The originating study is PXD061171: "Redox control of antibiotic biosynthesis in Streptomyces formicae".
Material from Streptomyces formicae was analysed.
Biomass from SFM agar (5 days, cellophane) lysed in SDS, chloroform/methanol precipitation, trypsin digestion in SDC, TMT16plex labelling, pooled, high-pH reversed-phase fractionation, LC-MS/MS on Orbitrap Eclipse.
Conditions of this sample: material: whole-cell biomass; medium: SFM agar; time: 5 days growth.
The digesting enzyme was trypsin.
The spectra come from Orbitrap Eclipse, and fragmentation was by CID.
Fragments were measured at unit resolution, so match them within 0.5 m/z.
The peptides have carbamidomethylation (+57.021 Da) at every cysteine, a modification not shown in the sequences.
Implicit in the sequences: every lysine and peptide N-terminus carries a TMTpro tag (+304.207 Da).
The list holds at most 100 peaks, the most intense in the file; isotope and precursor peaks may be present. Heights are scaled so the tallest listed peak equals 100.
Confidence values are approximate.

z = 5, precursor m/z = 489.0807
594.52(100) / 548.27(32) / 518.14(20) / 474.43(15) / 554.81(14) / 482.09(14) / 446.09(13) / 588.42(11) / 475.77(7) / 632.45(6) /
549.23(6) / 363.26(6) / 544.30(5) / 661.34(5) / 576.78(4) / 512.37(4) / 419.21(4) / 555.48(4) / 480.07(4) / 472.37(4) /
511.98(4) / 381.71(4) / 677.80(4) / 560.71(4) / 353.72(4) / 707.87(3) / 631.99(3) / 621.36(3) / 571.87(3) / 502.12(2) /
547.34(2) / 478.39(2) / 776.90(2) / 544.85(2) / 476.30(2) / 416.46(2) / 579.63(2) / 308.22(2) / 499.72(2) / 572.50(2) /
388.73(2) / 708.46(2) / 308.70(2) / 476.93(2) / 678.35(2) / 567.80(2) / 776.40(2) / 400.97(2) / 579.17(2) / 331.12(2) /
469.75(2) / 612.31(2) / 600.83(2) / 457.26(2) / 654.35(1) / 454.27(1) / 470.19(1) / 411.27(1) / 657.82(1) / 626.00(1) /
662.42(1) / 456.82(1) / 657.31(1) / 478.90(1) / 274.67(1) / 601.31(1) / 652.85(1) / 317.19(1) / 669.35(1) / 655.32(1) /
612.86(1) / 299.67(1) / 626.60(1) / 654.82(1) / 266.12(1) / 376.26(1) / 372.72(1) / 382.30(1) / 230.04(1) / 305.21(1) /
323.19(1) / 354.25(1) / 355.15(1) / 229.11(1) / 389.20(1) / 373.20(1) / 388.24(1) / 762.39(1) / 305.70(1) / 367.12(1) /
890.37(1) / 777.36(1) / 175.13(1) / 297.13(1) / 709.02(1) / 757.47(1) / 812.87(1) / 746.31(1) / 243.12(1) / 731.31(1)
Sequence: NEITQHTLLHEDVKR (confidence 99%)
Modified residues: only the fixed ones
Theoretical neutral mass: 2440.3684 Da
Mass error: -0.5 ppm
Cleavages seen: 6 of 14
Source protein: Citrate synthase (KY5_2891c, A0A291Q874)
Organism: Streptomyces formicae
Stretches of unproven order: T4-Q5, T7-L8, L9-R15
Peak assignments: y(12)+++ (594.52) | b(2) (548.27) | y(10)+++ (518.14) | y(11)-H2O+++ (554.81) | b(5)++ (446.09) | y(12)-H2O+++ (588.42) | b(2) isotope (549.23) | b(3) (661.34) | b(1) (419.21) | y(9)++ (707.87) | b(8)++ (621.36) | b(3) isotope (662.42)